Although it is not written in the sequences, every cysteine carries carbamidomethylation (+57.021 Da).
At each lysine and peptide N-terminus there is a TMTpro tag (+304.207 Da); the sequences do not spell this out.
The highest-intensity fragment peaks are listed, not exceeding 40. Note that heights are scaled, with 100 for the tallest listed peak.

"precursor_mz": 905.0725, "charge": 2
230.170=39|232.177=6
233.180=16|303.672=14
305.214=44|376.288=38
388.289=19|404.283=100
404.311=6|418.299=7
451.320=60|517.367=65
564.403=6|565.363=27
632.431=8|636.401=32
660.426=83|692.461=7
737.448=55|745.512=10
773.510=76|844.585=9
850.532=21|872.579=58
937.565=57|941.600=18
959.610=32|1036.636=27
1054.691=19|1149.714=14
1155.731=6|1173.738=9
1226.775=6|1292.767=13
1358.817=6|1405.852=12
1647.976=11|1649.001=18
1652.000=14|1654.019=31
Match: VLE(me)LVSITANK - 0.90
Modified residues: methylation on E3
Calculated mass: 1808.1268 Da
Error: +2.0 ppm
Cleavages seen: 10 of 10
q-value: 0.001
Observed mass: 1808.130 Da
Fragment ions:
305.214 → whole tag
376.288 → a1
404.283 → b1
451.320 → y1
517.367 → b2
565.363 → y2
632.431 → a3
636.401 → y3
660.426 → b3
737.448 → y4
745.512 → a4
773.510 → b4
844.585 → a5
850.532 → y5
872.579 → b5
937.565 → y6
941.600 → b6-H2O
959.610 → b6
1036.636 → y7
1054.691 → b7-H2O
1149.714 → y8
1155.731 → b8-H2O
1173.738 → b8
1226.775 → b9-H2O
1292.767 → y9
1358.817 → b10
1405.852 → y10

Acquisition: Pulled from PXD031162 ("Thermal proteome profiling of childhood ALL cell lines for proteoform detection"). Sample origin: Homo sapiens. Conditions of this sample: material: cells; health: childhood B cell precursor acute lymphoblastic leukemia; extract: soluble protein after heat treatment; fraction: 56. The enzyme used for digestion was trypsin. For these measurements the instrument was Q Exactive HF and fragmentation was done by HCD.